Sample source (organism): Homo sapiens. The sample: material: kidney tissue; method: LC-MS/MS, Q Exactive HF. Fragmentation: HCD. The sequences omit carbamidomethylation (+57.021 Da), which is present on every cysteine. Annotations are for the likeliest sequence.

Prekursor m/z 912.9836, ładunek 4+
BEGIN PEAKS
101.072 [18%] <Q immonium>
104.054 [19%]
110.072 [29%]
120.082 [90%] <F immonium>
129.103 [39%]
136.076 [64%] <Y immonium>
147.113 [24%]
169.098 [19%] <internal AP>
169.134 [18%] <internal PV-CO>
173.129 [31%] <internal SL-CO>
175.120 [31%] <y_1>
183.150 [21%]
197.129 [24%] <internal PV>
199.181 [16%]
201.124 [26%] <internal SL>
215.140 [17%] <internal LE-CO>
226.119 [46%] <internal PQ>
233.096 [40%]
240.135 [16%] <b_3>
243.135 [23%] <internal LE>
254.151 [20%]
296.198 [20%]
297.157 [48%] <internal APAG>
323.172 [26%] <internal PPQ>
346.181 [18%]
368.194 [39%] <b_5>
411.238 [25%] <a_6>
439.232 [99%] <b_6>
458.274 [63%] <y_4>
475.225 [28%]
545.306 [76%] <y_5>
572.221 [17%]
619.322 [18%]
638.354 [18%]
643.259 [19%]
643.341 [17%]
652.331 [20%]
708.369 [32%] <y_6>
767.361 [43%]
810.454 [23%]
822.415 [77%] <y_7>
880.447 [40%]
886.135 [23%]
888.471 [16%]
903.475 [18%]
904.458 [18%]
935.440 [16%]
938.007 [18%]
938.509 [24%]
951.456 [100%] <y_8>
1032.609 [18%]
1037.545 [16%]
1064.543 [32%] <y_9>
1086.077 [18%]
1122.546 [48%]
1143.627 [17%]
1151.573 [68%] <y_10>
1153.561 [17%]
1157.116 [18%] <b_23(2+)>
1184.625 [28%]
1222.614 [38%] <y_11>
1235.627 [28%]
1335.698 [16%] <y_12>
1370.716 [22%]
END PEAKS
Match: AAPAGAPPQPQDLEFTKLPNGLVIASLENYSPVSR picked at isotope +1
Est. probability: 90%
Elemental formula: C164H259N43O51 | Calculated mass: 3646.8995 Da | Explained intensity: 59% | Backbone bonds with an ion: 13 of 34 | Source protein: Cytochrome b-c1 complex subunit 2, mitochondrial (UQCRC2, P22695)